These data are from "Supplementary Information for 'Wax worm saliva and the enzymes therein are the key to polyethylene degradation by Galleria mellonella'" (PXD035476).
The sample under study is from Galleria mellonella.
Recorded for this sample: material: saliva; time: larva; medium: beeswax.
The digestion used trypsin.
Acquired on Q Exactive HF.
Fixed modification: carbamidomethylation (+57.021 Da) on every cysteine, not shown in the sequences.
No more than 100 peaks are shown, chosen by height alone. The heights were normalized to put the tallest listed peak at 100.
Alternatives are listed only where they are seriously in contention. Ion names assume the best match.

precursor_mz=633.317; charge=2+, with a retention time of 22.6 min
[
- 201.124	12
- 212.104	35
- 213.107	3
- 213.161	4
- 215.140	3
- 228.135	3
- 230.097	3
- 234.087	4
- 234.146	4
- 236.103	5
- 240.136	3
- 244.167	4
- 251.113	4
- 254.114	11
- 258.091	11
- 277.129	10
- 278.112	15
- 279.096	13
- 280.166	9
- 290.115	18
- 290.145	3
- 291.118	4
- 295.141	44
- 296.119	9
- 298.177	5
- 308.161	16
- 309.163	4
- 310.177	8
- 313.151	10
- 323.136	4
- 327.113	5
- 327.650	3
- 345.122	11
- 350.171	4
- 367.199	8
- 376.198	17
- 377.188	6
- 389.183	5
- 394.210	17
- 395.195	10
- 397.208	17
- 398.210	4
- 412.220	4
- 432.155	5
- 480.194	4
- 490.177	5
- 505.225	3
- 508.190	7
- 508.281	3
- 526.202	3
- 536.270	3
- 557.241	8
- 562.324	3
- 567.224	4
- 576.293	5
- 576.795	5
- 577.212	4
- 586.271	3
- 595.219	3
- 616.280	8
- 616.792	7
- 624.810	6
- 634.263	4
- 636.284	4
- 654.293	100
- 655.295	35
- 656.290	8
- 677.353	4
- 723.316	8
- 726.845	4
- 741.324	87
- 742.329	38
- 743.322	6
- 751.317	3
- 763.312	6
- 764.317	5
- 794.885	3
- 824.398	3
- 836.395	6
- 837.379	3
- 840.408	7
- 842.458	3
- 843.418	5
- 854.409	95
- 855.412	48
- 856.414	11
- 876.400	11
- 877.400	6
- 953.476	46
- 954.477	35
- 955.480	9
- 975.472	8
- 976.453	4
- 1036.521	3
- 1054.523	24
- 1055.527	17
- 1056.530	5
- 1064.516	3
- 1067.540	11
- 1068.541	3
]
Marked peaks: 201.124 internal-TV, 212.104 b2, 213.107 b2 iso1, 213.161 internal-VL, 230.097 internal-PC-28, 258.091 internal-PC, 280.166 internal-PTV-18, 295.141 b3-18, 298.177 internal-PTV, 310.177 y2, 313.151 b3, 327.113 internal-SPC-18, 327.650 y5^2+, 345.122 internal-SPC, 394.210 b4-18, 395.195 b4-17, 397.208 y3, 398.210 y3 iso1, 412.220 b4, 432.155 internal-SPCS, 508.190 internal-PCSY, 508.281 b5-17, 557.241 y4, 576.293 y10^2+, 576.795 y10^2+ iso1, 636.284 y5-18, 654.293 y5, 655.295 y5 iso1, 723.316 y6-18, 741.324 y6, 742.329 y6 iso1, 836.395 y7-18, 837.379 y7-17, 854.409 y7, 855.412 y7 iso1, 856.414 y7 iso2, 953.476 y8, 954.477 y8 iso1, 955.480 y8 iso2, 1036.521 y9-18, 1054.523 y9, 1055.527 y9 iso1, 1056.530 y9 iso2
Top hit: NPTVLSPCSYK (99%)
Elemental formula: C55H88N14O18S | Calculated monoisotopic mass: 1264.6122 Da | Matched intensity: 71% | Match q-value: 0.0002 | From protein: Uncharacterized protein LOC113523409 (LOC113523409, A0ABM3N6Z2) | Organism: Galleria mellonella | Measured neutral mass: 1264.619 Da | Order not shown by the fragments: Y10-K11